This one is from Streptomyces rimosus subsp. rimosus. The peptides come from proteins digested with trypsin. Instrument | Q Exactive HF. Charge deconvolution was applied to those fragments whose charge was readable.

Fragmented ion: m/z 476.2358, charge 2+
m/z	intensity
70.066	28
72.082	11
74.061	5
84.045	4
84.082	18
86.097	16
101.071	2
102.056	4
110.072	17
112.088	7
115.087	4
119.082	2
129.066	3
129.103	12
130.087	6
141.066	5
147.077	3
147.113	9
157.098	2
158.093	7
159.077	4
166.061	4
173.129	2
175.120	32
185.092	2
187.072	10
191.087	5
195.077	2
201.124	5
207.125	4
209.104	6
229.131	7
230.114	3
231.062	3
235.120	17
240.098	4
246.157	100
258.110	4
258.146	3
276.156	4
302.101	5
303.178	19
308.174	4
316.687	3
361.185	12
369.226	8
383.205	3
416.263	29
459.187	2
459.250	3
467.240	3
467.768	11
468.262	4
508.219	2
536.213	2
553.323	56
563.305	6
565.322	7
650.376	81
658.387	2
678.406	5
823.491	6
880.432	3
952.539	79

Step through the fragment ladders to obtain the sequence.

The neutral mass of the precursor (m/z 476.2358, 2+) is 950.457 Da.

y series, C-terminal end first, starting from the mass of water plus a proton (19.018):
y1 175.120: +156.102 = R
y2 246.157: +71.037 = A
y3 303.178: +57.021 = G
y4 416.263: +113.085 = L/I
y5 553.323: +137.060 = H
y6 650.376: +97.053 = P
y8 880.432: +230.056 = maybe D + D
The last y ion falls 71.03 short of MH+, which corresponds to A

b series, read from the N-terminus, beginning at a proton (1.007):
b(n) 187.072: +186.065 = a gap consistent with W, or A + D, or E + G
b(n) 302.101: +115.029 = D
b(n) 536.213: +234.112 = a gap consistent with A + Y, or F + S, or H + P

Given the precursor mass, the b ion at 187.072 and the y ion at 880.432 break bonds that are 115.03 apart: D

Matched to ADDPHLGAR, 950.457 Da calc. The ladders do not distinguish L from I.

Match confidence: 99%
Fragment ions:
  70.066 imm(P)
  86.097 imm(L/I)
  101.071 internal GA-CO
  110.072 imm(H)
  112.088 imm(R-NH3)
  129.066 internal GA
  158.093 y1-NH3
  159.077 a2
  175.120 y1
  187.072 b2
  207.125 internal PH-CO
  229.131 y2-NH3
  231.062 internal DD
  235.120 internal PH
  246.157 y2
  302.101 b3
  303.178 y3
  308.174 internal HLG
  383.205 y7^2
  416.263 y4
  508.219 a5
  536.213 b5
  553.323 y5
  650.376 y6
  880.432 y8